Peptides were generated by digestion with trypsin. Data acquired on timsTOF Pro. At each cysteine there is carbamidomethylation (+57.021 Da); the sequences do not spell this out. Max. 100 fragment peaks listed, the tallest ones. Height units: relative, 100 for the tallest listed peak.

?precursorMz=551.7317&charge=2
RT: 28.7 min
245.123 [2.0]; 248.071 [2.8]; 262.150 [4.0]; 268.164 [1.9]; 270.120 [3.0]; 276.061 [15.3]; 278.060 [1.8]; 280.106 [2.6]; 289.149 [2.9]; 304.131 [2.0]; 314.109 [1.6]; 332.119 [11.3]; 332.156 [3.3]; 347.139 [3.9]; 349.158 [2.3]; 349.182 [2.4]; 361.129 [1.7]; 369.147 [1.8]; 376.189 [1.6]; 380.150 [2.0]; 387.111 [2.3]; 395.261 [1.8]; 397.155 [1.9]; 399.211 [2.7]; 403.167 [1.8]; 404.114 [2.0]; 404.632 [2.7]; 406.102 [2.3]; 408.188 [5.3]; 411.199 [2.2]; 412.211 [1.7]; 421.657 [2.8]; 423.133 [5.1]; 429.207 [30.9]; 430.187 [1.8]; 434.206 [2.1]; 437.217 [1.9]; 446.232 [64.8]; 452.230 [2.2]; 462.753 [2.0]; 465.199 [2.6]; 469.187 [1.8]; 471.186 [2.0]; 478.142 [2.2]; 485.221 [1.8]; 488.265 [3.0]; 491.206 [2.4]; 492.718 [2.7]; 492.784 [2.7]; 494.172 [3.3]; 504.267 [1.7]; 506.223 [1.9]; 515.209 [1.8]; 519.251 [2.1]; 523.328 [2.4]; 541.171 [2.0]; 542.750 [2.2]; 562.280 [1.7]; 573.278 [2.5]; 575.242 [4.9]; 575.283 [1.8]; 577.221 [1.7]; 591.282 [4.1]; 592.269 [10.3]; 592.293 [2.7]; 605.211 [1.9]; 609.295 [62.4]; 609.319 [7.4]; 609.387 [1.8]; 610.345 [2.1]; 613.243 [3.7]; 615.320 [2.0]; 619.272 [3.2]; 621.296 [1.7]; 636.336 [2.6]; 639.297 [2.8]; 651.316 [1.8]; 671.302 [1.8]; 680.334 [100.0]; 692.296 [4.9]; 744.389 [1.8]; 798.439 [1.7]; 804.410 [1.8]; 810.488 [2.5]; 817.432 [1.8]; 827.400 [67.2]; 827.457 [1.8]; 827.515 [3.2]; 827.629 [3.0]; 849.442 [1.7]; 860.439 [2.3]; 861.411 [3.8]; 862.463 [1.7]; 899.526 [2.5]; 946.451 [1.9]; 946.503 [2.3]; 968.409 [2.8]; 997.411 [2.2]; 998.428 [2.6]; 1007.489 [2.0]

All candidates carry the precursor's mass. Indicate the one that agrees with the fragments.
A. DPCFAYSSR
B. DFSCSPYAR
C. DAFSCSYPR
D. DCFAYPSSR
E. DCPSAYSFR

Selected: D, DCFAYPSSR.

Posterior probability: 0.99
Annotation:
ion	m/z
y2	262.150
y3	349.182
y4	446.232
y5	609.295
y6	680.334
y7	827.400
b2	276.061
b3	423.133
b4	494.172
y2-NH3	245.123
y3-NH3	332.156
y4-NH3	429.207
y5-H2O	591.282
y5-NH3	592.269
y8-H2O^2+	485.221
a2	248.071